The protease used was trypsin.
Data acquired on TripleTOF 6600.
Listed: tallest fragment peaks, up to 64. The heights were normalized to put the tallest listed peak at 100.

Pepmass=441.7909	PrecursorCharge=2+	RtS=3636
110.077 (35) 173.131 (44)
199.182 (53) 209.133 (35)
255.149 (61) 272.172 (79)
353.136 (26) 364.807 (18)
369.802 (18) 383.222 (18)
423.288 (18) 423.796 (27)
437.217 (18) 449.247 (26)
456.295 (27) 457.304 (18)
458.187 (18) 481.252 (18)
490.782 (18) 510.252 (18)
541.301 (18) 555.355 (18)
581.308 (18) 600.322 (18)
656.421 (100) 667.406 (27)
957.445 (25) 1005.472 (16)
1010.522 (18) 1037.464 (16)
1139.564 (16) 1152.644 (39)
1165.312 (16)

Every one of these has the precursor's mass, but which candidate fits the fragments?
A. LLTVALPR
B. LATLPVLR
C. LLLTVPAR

A, namely LLTVALPR. Match counts for b and y ions: 4 for A, 0 for B and 1 for C.

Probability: 0.99
Interpreted peaks:
m/z 272.172: y2
m/z 456.295: y4
m/z 555.355: y5
m/z 656.421: y6
m/z 255.149: y2-NH3
m/z 199.182: a2